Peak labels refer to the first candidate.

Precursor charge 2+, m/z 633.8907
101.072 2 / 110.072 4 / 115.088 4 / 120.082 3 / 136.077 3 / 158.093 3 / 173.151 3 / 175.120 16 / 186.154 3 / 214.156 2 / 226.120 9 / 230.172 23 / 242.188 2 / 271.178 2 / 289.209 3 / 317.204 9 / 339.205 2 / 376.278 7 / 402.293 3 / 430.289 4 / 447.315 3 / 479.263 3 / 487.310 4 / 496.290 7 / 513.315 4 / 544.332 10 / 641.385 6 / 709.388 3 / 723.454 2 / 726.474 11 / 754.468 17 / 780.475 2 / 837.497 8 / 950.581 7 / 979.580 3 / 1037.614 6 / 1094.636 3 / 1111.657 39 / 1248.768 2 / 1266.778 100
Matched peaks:
101.072  imm. Q
158.093  y1-NH3
175.120  y1
230.172  tag ion
271.178  y2-NH3
289.209  a1
317.204  b1
339.205  internal LPQ
402.293  a2
430.289  b2
487.310  b3
496.290  y4-NH3
513.315  y4
544.332  b4
641.385  b5
723.454  y6
726.474  a6
754.468  b6
780.475  y7
837.497  y8
950.581  y9
979.580  b8
1266.778  precursor
Peptide matches:
  (+229.16)-SLGGPLPQLR | 99%
Calculated monoisotopic mass: 1265.7659 Da
Protein: 2-dehydro-3-deoxy-phosphogluconate aldolase (eda, Q0K1X1)
Position in protein: 148-157
Order not shown by the fragments: P7-Q8

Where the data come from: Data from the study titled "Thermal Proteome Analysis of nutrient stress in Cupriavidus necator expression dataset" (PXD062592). Derived from Cupriavidus necator H16. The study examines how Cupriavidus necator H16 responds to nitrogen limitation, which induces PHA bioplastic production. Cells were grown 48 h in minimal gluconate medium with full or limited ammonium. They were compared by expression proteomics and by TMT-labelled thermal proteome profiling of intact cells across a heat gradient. Proteolytic enzyme: trypsin. Tandem mass spectra were obtained on Q Exactive. Fragments with a clear isotope pattern were recalculated as singly charged ions.